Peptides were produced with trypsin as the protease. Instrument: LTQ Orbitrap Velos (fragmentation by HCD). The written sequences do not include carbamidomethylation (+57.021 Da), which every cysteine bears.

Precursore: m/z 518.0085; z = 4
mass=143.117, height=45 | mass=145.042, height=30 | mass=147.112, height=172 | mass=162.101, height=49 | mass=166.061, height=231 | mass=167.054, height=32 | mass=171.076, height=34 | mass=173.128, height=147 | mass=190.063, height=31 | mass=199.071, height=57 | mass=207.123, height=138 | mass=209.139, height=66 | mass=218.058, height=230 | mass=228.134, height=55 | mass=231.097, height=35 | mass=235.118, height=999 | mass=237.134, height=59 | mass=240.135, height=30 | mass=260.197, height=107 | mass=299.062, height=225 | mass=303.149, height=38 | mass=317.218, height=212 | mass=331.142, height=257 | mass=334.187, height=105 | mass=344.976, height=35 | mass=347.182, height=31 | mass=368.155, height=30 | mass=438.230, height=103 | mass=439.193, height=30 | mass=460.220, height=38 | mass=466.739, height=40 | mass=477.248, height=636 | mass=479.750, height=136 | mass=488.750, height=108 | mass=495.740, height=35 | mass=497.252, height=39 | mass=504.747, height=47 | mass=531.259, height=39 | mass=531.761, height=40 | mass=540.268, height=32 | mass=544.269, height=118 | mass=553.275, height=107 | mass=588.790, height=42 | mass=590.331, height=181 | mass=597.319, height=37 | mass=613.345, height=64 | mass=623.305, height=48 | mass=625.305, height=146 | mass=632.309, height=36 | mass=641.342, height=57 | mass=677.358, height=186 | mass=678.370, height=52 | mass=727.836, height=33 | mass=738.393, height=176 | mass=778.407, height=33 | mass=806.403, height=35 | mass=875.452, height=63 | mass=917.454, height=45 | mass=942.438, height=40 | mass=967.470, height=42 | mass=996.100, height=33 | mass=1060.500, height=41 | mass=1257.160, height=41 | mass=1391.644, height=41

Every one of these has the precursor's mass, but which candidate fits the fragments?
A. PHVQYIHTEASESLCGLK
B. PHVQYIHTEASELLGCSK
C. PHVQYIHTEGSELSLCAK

The answer is A. The b and y ion matches total 17 for A, 14 for B and 10 for C.

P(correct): 0.99
Peak annotations:
147.112  y1
190.063  CG-CO internal
207.123  a2
209.139  HV-CO internal
218.058  CG internal
228.134  VQ internal
231.097  TE internal
235.118  b2
237.134  HV internal
260.197  y2
317.218  y3
331.142  LCG internal
334.187  b3
368.155  HTE internal
438.230  b7²⁺
439.193  HTEA internal
460.220  y4-NH3
477.248  y4
479.750  b8-H2O²⁺
488.750  b8²⁺
544.269  b9-H2O²⁺
553.275  b9²⁺
588.790  b10²⁺
590.331  y5
597.319  a5
623.305  b11-H2O²⁺
625.305  b5
632.309  b11²⁺
677.358  y6
678.370  y6 iso1
738.393  b6
806.403  y7
875.452  b7